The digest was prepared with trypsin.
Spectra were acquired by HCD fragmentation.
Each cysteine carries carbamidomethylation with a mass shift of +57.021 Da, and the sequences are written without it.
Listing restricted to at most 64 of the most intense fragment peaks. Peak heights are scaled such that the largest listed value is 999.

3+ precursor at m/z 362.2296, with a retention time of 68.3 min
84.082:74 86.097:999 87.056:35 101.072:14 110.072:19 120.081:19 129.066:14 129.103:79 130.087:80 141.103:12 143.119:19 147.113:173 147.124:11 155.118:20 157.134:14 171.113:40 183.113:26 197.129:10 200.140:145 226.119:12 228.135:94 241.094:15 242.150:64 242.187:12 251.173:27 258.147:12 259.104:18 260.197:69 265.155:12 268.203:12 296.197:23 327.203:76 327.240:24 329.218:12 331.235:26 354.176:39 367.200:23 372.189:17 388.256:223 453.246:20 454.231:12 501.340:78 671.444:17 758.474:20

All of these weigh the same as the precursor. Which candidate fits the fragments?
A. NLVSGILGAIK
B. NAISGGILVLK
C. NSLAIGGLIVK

NLVSGILGAIK, labeled A. Matched b and y fragment ions: 10 for A, 2 for B and 1 for C.

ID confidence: firm
Annotated peaks: 84.082 is imm K-17, 86.097 is imm L/I, 87.056 is a1, 101.072 is internal GA-28, 129.066 is internal GA, 129.103 is y1-18, 130.087 is y1-17, 143.119 is internal GI-28, 147.113 is y1, 171.113 is internal GI, 200.140 is a2, 228.135 is b2, 242.150 is internal LGA, 242.187 is y2-18, 251.173 is y5^2+, 258.147 is internal SGI, 260.197 is y2, 327.203 is b3, 331.235 is y3, 388.256 is y4, 453.246 is b5-18, 454.231 is b5-17, 501.340 is y5, 671.444 is y7, 758.474 is y8